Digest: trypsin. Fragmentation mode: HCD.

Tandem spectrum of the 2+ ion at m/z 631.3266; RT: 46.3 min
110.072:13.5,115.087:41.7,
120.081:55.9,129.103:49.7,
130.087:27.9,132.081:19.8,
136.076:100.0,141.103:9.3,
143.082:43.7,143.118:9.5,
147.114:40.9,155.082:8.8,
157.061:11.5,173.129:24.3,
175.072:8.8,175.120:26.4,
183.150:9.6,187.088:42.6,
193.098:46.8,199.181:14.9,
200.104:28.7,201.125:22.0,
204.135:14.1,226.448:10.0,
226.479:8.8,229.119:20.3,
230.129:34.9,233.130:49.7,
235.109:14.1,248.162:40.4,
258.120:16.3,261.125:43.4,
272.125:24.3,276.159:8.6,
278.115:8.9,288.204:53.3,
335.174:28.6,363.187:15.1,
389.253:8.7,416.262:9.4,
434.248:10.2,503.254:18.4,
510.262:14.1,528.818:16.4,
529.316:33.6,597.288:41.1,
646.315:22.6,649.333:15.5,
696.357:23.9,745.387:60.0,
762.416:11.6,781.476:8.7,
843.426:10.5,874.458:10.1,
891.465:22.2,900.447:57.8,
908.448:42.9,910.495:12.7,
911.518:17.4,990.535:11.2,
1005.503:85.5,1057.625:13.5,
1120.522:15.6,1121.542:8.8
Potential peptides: {"GDVVELSQVMGK": 0.99}
Modified residues: none; Chemical formula: C53H92N14O19S; Calculated mass: 1260.6384 Da; Precursor error: +0.2 ppm; Observed mass: 1260.639 Da
Peak labels: y(1)-H2O at 129.103, y(1)-NH3 at 130.087, y(1) at 147.114, y(2) at 204.135, b(3) at 272.125, y(3) at 335.174, y(4) at 434.248, y(6) at 649.333, y(7)-NH3 at 745.387, y(7) at 762.416, y(8) at 891.465, y(9) at 990.535